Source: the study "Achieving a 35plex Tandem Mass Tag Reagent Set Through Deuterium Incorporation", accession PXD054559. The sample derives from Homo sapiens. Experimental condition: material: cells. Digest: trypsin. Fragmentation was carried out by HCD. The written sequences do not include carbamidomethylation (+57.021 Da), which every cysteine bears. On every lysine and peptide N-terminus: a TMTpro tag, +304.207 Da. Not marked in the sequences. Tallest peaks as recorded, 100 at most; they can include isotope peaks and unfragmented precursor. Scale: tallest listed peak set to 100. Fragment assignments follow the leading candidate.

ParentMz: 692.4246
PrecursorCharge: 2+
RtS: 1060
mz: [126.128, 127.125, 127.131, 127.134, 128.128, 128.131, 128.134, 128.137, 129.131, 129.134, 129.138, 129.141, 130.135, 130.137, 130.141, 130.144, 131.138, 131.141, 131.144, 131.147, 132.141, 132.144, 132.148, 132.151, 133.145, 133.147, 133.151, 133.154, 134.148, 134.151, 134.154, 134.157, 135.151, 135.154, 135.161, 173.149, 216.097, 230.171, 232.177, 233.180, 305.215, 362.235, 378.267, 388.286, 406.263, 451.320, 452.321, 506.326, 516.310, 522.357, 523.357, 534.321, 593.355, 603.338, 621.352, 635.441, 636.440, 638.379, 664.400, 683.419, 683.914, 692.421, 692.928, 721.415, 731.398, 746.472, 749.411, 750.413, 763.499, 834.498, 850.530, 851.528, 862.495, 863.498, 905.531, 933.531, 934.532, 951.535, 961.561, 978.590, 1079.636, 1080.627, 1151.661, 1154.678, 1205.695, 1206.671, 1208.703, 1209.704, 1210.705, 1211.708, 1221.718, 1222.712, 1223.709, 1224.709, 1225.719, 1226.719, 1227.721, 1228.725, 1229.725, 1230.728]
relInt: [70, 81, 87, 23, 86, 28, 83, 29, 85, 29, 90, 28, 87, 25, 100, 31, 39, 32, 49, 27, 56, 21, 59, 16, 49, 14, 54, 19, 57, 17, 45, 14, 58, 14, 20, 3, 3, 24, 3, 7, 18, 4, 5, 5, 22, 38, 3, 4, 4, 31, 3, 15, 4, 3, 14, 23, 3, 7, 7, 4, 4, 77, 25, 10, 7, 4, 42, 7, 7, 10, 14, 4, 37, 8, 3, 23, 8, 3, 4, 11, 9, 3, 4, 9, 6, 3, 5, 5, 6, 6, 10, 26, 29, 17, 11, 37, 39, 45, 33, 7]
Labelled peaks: {"126.128": "tag reporter", "127.125": "tag reporter", "127.131": "tag reporter", "127.134": "tag reporter", "128.128": "tag reporter", "128.131": "tag reporter", "128.134": "tag reporter", "128.137": "tag reporter", "129.131": "tag reporter", "129.134": "tag reporter", "129.138": "tag reporter", "129.141": "tag reporter", "130.135": "tag reporter", "130.137": "tag reporter", "130.141": "tag reporter", "130.144": "tag reporter", "131.138": "tag reporter", "131.141": "tag reporter", "131.144": "tag reporter", "131.147": "tag reporter", "132.141": "tag reporter", "132.144": "tag reporter", "132.148": "tag reporter", "132.151": "tag reporter", "133.145": "tag reporter", "133.147": "tag reporter", "133.151": "tag reporter", "133.154": "tag reporter", "134.148": "tag reporter", "134.151": "tag reporter", "134.154": "tag reporter", "134.157": "tag reporter", "135.151": "tag reporter", "135.154": "tag reporter", "135.161": "tag reporter", "216.097": "int. QS", "305.215": "tag ion", "378.267": "a1", "406.263": "b1", "451.320": "y1", "452.321": "y1 isotope", "506.326": "a2", "516.310": "b2-H2O", "522.357": "y2", "523.357": "y2 isotope", "534.321": "b2", "593.355": "a3", "603.338": "b3-H2O", "621.352": "b3", "635.441": "y3", "636.440": "y3 isotope", "683.419": "p-H2O++", "683.914": "p-NH3++", "692.421": "p++", "692.928": "p++ isotope", "721.415": "a4", "731.398": "b4-H2O", "746.472": "y4-NH3", "749.411": "b4", "750.413": "b4 isotope", "763.499": "y4", "834.498": "a5", "850.530": "y5", "851.528": "y5 isotope", "862.495": "b5", "863.498": "b5 isotope", "905.531": "a6", "933.531": "b6", "934.532": "b6 isotope", "961.561": "y6-NH3", "978.590": "y6"}
Interpretation: TQSQLAK
Posterior probability: 99%
Runners-up: none in contention
Modified residues: only the fixed ones | Chemical formula: C48[13C]14H108N12[15N]4O18 | Calculated monoisotopic mass: 1382.8379 Da | Mass error: -2.3 ppm | Share of listed intensity explained: 85% | Bond coverage: 6 of 6 | Protein match: Glutaryl-CoA dehydrogenase, mitochondrial (GCDH, Q92947) | Position in protein: 36-42 | Protein's organism: Homo sapiens | Measured neutral mass: 1382.835 Da